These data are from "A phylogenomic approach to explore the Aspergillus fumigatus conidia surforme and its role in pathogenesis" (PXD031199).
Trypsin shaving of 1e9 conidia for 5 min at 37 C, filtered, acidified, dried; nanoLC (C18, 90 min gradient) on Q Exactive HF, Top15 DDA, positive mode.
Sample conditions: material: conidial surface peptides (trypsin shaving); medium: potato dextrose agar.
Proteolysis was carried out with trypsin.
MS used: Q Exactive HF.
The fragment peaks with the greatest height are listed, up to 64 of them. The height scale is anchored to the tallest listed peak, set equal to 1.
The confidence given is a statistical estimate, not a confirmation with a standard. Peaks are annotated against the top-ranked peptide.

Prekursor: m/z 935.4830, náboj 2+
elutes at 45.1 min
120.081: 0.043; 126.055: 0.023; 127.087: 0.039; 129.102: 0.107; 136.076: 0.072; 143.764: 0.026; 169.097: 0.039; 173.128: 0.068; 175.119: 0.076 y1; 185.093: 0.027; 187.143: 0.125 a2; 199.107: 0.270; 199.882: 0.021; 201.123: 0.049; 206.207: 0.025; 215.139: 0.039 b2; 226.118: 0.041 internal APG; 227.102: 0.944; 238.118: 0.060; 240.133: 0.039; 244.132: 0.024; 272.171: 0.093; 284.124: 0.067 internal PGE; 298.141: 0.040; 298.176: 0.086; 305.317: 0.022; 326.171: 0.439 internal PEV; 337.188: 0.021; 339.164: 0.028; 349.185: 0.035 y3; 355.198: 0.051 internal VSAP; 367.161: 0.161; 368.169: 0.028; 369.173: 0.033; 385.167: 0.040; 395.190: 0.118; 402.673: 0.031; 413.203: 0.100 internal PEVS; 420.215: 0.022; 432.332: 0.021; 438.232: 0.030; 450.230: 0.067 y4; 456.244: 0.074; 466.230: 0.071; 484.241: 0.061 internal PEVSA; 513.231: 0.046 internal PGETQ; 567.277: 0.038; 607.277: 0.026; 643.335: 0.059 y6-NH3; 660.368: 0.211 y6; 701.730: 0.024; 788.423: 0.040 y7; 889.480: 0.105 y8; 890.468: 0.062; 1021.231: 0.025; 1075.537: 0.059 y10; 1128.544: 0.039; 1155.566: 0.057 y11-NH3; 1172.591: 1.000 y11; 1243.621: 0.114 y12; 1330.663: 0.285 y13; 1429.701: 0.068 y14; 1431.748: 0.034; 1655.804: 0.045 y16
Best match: TLPEVSAPGETQPITSSR 0.99
Molecular formula: C79H132N22O30; Theoretical neutral mass: 1868.9480 Da; Mass error: +1.9 ppm; Share of listed intensity explained: 51%; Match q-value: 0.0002; Stretches of unproven order: T1-L2, P3-E4, G9-E10, P13-I14